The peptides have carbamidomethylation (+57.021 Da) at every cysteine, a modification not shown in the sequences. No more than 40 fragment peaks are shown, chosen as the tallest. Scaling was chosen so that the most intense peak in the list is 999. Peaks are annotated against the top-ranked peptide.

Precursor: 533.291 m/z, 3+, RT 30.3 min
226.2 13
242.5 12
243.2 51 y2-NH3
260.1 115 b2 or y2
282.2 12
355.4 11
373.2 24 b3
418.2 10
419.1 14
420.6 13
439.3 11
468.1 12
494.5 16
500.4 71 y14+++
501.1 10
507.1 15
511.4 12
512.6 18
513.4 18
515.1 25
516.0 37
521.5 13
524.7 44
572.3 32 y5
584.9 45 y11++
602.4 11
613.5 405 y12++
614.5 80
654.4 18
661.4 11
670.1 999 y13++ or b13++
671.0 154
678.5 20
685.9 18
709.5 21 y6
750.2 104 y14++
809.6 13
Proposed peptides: {"VCIGGFGVVHPNTLK": 0.99}
PTMs: only the fixed ones; Monoisotopic mass: 1596.8446 Da; Share of listed intensity explained: 74%; Backbone bonds with an ion: 5 of 14; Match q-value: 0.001; Source protein: phenylalanine--tRNA ligase (Tb11.22.0005, Q386S3); Residues: 591-605; Neutral mass: 1596.851 Da; Residues the ladder does not order: C2-I3, G5-V9, P11-K15

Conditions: Material from Trypanosoma brucei was analysed. Experimental condition: material: cell lysate; treatment: affinity pull-down with TbUMSBP2 bait; extract: high-salt eluate, SDS-PAGE gel band, tryptic digest. Digest: trypsin. Instrument and fragmentation method: LTQ Orbitrap, CID. Fragments were measured at unit resolution, so match them within 0.5 m/z.